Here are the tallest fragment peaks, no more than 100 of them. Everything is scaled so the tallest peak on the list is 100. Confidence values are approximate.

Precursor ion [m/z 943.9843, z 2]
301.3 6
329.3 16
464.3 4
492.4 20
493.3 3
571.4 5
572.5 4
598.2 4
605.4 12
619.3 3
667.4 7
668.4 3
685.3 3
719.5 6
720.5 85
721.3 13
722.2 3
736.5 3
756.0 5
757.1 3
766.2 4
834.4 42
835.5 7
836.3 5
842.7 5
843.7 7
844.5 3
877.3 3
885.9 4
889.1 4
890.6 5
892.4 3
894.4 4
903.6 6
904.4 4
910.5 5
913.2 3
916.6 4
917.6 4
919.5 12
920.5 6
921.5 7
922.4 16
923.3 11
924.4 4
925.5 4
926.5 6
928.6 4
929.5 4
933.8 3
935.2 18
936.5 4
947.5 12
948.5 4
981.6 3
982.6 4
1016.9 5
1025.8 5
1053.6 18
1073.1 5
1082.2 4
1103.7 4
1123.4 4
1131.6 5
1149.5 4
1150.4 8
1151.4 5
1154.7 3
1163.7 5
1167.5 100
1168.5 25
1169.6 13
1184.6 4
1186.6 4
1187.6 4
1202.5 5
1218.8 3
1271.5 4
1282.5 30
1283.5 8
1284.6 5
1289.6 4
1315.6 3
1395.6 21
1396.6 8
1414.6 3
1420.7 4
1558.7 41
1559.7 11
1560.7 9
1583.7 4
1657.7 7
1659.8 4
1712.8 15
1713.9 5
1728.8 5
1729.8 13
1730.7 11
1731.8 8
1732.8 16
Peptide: (tmt)-VYLDNLPSASMYER (very high, 99%)
Modifications: a TMT 6/10/11-plex tag on the N-terminus
Error: +5.0 ppm
Matched intensity: 64%
Cleavages seen: 12 of 13
Source protein: Peptidylprolyl isomerase domain and WD repeat-containing protein 1 (Ppwd1, Q8CEC6)
Peaks accounted for: {"329.3": "b1", "464.3": "a2", "492.4": "b2", "493.3": "b2 isotope", "598.2": "y4", "605.4": "b3", "667.4": "y5-H2O", "668.4": "y5-H2O isotope", "685.3": "y5", "720.5": "b4", "721.3": "b4 isotope", "834.4": "b5", "835.5": "b5 isotope", "919.5": "a6", "922.4": "y8-H2O", "935.2": "parent-H2O^2", "947.5": "b6", "948.5": "b6 isotope", "1053.6": "y9", "1103.7": "a8", "1131.6": "b8", "1149.5": "y10-H2O", "1167.5": "y10", "1168.5": "y10 isotope", "1184.6": "b9-H2O", "1282.5": "y11", "1283.5": "y11 isotope", "1289.6": "b10", "1395.6": "y12", "1396.6": "y12 isotope", "1420.7": "b11", "1558.7": "y13", "1559.7": "y13 isotope", "1583.7": "b12", "1712.8": "b13", "1713.9": "b13 isotope"}

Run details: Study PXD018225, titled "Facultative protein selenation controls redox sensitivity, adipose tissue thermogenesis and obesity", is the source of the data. Source organism: Mus musculus. Proteins were cut into peptides with trypsin. Instrument: LTQ Orbitrap Velos; fragmentation: CID. Expect fragment mass errors of up to 0.5 m/z.